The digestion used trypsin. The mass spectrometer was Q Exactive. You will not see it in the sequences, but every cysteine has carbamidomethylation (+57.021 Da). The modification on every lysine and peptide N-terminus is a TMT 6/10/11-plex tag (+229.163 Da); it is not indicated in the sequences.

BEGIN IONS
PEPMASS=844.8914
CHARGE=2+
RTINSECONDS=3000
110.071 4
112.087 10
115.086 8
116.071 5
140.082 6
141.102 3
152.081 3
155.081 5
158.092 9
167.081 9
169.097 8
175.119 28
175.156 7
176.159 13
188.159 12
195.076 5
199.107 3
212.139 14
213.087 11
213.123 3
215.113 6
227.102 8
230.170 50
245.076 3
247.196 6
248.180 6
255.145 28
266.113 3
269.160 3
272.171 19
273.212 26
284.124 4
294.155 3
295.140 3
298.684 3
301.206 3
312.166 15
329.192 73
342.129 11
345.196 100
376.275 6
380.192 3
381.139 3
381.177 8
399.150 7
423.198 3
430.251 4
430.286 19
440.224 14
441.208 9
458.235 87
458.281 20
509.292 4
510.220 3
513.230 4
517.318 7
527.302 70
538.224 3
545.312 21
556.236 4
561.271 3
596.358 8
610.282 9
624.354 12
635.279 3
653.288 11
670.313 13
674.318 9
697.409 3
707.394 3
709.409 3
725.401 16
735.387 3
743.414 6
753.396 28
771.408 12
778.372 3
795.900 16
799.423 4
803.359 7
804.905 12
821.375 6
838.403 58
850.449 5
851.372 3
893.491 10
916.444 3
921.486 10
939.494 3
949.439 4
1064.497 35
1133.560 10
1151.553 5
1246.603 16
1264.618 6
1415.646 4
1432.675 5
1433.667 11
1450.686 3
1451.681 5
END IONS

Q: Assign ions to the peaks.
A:
112.09	immonium R-NH3
141.10	internal PA-CO
155.08	internal GP
158.09	y1-NH3
169.10	internal PA
175.12	y1
199.11	internal PE-CO
213.09	internal PD
227.10	internal PE
230.17	tag ion
245.08	internal DE
255.15	y2-NH3
272.17	y2
284.12	internal APD
312.17	y3-NH3
329.19	y3
342.13	internal PDE
345.20	b1
381.18	internal PAPD
399.15	internal PDEG
430.29	a2
440.22	y4-H2O
441.21	y4-NH3
458.24	y4
458.28	b2
510.22	internal PAPDE
527.30	b3-H3PO4
556.24	y5-NH3
624.35	b4-H3PO4
653.29	y6-NH3
670.31	y6
753.40	b5-H3PO4
795.90	parent-H3PO4 2+
821.38	y8-NH3
838.40	y8
850.45	b6-H3PO4
851.37	b5
921.49	b7-H3PO4
949.44	y9-H2O
1064.50	y10
1133.56	b9-H3PO4
1246.60	y12-H3PO4

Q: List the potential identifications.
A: DLS(ph)PEPAPDEGPR
Confidence: 99%
Lower-ranked matches: none close